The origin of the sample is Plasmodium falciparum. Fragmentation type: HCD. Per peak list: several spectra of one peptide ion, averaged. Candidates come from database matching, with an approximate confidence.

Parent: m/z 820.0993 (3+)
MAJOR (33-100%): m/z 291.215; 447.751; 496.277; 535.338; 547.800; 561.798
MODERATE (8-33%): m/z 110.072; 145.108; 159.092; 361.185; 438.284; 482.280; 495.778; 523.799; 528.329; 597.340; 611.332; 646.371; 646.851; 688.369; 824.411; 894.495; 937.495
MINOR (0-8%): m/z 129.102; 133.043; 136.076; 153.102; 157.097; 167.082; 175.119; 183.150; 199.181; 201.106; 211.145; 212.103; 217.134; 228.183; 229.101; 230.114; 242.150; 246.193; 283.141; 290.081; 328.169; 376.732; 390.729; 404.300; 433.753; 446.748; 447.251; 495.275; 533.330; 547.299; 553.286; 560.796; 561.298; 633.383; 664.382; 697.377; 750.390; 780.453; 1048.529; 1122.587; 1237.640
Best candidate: (itraq4)-TDK(itraq4)FNPMVATQLC(cam)EPFK(itraq4)
Confidence in the match: very strong, 99%
Mods: an iTRAQ 4-plex tag on the N-terminus, an iTRAQ 4-plex tag on K3, carbamidomethylation on C13 and an iTRAQ 4-plex tag on K17
Formula: C102[13C]9H176N25[15N]3O30S2
Monoisotopic mass: 2457.2762 Da
Explained intensity: 75%
Bond coverage: 15 of 16
Residues whose order the peaks leave open: T1-D2
Peak annotations:
y3: 535.338
b6^2+: 496.277
b5^2+: 447.751
y1: 291.215
b7^2+: 561.798
b8^2+: 611.332
b5: 894.495
y5: 824.411
y2: 438.284
intact tag: 145.108
y4-18: 646.371
b9^2+: 646.851
y6: 937.495
b2: 361.185
b10-18^2+: 688.369
int. TQ: 230.114
y4: 664.382
int. PM: 229.101
int. C(cam)E: 290.081
b4: 780.453
int. NP: 212.103
b7: 1122.587
int. QL: 242.150
b4^2+: 390.729
int. PM-28: 201.106
b3: 633.383
imm(C(cam)): 133.043
y7-17: 1048.529
b10^2+: 697.377
y9: 1237.640
b7-17^2+: 553.286
int. PMV: 328.169